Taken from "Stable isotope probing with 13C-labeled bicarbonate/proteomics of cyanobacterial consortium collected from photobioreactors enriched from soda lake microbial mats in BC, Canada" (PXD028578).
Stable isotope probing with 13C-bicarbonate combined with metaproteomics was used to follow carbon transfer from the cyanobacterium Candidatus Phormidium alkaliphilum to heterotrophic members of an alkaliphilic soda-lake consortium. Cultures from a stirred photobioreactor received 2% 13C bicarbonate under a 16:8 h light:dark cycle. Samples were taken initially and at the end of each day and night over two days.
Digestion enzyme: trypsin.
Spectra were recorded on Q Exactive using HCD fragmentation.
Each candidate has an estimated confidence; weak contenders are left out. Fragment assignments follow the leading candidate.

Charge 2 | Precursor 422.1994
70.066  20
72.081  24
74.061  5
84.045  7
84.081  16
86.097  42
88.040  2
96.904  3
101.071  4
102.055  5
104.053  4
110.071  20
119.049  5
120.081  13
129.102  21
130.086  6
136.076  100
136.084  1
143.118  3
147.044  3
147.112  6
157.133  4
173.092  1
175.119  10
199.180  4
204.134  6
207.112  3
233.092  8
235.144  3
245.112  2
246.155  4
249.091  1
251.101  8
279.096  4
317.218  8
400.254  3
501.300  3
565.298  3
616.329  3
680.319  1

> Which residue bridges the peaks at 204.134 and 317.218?
The spacing of 113.084 matches leucine or isoleucine (L/I), whose residue mass is 113.084.

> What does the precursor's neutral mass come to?
842.384 Da, where the mass equals 2 times (m/z − 1.00728).

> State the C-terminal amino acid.
The residue is lysine (K).

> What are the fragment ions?
| m/z | ion |
|---|---|
| 147.112 | y(1) +K |
| 204.134 | y(2) +G |
| 317.218 | y(3) +L |
| 565.298 | y(5) +TM[+15.9949] |
| 680.319 | y(6) +D |
| 279.096 | b(2) +YD |
| 129.102 | y(1)-H2O |
| 130.086 | y(1)-NH3 |
| 400.254 | y(4)-CH4SO |
| 501.300 | y(5)-CH4SO |
| 616.329 | y(6)-CH4SO |
| 251.101 | a(2) |
| 249.091 | int TM[+15.9949] |
| 74.061 | imm(T) |
| 84.081 | imm(K-NH3) |
| 86.097 | imm(L/I) |
| 88.040 | imm(D) |
| 104.053 | imm(M) |
| 136.076 | imm(Y) |

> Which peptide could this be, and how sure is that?
YDTM[+15.9949]LGK (0.99)

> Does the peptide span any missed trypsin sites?
No missed sites.

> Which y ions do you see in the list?
y1, y2, y3, y5 and y6.